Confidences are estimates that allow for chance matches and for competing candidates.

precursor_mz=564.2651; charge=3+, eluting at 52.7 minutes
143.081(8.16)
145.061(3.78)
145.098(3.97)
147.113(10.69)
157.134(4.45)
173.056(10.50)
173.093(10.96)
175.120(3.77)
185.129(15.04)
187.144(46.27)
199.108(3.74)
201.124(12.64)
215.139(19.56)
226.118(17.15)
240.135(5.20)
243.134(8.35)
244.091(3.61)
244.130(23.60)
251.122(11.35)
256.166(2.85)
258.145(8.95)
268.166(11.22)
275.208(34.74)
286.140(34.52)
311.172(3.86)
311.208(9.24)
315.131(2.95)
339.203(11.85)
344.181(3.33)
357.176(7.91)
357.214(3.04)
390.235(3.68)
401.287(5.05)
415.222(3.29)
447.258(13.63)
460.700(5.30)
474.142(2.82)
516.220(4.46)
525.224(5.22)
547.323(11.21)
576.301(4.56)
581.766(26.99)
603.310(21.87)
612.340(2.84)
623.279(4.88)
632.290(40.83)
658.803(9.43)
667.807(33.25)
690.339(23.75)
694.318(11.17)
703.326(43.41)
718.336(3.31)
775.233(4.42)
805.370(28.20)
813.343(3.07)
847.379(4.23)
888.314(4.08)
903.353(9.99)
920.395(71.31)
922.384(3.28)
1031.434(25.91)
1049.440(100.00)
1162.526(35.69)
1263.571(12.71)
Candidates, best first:
* GDIAATLEDDNEGDKK - 0.99
Modified residues: none; Backbone bonds with an ion: 14 of 15; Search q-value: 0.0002; Precursor neutral mass: 1689.773 Da
Explained peaks: y1+ at 147.113; y2+ at 275.208; y3+ at 390.235; y4+ at 447.258; y5+ at 576.301; y6+ at 690.339; y7+ at 805.370; y8+ at 920.395; y8++ at 460.700; y9+ at 1049.440; y9++ at 525.224; y10+ at 1162.526; y10++ at 581.766; y11+ at 1263.571; y11++ at 632.290; y12++ at 667.807; y13++ at 703.326; b2+ at 173.056; b3+ at 286.140; b4+ at 357.176; y9-H2O+ at 1031.434; y9-H2O++ at 516.220; y11-H2O++ at 623.279; y12-H2O++ at 658.803; y13-H2O++ at 694.318; a2+ at 145.061; a3+ at 258.145; internal AA at 143.081; internal AT-CO at 145.098; internal IA-CO at 157.134; internal AT at 173.093; internal IA at 185.129; internal TL-CO at 187.144; internal TL at 215.139; internal LE at 243.134; internal NE at 244.091; internal DK at 244.130; internal IAA at 256.166; internal TLE at 344.181; internal IAAT at 357.214; internal ATLE at 415.222

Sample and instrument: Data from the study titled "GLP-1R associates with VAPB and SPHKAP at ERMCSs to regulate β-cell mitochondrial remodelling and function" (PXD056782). Sample: Rattus norvegicus. Experimental condition: material: beta cell line (insulinoma cells); extract: anti-FLAG co-immunoprecipitate, on-bead tryptic digest. Digestion: trypsin. Spectra were recorded on Q Exactive using HCD fragmentation.